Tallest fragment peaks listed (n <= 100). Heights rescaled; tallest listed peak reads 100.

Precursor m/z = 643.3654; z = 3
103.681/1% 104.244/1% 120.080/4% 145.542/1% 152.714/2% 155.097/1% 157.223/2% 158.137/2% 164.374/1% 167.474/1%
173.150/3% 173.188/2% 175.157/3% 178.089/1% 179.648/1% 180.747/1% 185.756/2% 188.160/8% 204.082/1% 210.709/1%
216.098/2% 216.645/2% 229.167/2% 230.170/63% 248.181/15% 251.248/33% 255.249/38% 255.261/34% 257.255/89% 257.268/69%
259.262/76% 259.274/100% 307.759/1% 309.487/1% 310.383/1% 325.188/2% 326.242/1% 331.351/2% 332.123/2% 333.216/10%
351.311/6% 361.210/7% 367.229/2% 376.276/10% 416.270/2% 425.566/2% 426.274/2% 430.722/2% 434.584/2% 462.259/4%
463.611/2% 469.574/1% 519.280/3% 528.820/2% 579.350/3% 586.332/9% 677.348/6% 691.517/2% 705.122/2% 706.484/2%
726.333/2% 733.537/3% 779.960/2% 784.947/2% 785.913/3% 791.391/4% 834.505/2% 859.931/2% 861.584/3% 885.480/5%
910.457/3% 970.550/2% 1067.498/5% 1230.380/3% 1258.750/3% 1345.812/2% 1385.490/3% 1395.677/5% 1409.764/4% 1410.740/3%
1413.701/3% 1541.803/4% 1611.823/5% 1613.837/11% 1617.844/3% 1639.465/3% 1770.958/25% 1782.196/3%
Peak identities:
y1 +K[TMT6plex]	376.28
y2 +K[TMT6plex]	733.54
y3 +Q	861.58
b1 +[TMT6plex]-M	361.21
b2 +T	462.26
b3 +G	519.28
b5 +GT	677.35
b6 +N	791.39
b8 +FE	1067.50
a1	333.22
imm(F)	120.08
tag ion	230.17
Proposed sequence: [TMT6plex]-MTGGTNFEQK[TMT6plex]K[TMT6plex] - 90%
PTMs: a TMT 6/10/11-plex tag on the N-terminus, a TMT 6/10/11-plex tag on K10 and a TMT 6/10/11-plex tag on K11; Mass error: -3.2 ppm; Backbone bonds with an ion: 8 of 10; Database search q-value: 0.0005; Protein match: Dyp-type peroxidase C-terminal domain-containing protein (MGAL_10B038734, A0A8B6GYJ9); Precursor neutral mass: 1927.074 Da

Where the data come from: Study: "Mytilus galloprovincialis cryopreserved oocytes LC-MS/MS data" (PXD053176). Sample organism: Mytilus galloprovincialis. Sample details: material: oocytes; multiplexed conditions: seawater control, DMSO 1.5 M, ethylene glycol 1.5 M, each cryoprotectant with flash freezing or monitored slow freezing; fraction: 7. The digestion used trypsin. The instrument in this experiment was LTQ Orbitrap Elite.